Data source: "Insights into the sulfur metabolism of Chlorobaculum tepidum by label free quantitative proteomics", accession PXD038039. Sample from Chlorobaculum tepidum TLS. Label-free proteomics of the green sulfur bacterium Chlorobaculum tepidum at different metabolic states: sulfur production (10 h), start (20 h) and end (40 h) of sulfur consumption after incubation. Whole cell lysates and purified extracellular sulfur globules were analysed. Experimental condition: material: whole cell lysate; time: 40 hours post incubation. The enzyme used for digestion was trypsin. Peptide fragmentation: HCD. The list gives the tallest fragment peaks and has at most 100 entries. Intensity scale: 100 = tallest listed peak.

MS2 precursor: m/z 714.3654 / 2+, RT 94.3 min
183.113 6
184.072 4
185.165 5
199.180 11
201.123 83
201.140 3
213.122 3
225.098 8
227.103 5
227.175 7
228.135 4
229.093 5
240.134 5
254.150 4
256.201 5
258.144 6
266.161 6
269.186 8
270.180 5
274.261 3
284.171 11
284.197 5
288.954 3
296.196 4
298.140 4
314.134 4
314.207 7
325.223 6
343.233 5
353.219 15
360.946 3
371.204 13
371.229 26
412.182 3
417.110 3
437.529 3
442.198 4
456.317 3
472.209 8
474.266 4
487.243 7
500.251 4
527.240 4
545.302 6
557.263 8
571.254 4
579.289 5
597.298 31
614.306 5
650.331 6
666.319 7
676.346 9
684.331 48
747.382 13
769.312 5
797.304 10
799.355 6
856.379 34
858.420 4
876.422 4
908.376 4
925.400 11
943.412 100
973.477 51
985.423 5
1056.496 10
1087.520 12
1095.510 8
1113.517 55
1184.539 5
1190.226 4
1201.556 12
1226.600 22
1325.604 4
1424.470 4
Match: ILNNPEAMAAVER
Certainty: highly likely
Runners-up: none
Modifications: none
Formula: C60H102N18O20S
Matched intensity: 17%
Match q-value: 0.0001
From protein: Type III restriction system endonuclease, putative (CT1161, Q8KD93)
Location: 679-691
Measured neutral mass: 1426.716 Da
Interpreted peaks: a2 (199.180), b2 (227.175), y4 (474.266), y9(2+) (487.243), y5 (545.302), y6 (676.346), y7 (747.382), y8-H2O (858.420), y8 (876.422), y9 (973.477), y10 (1087.520), y11-NH3 (1184.539), y11 (1201.556)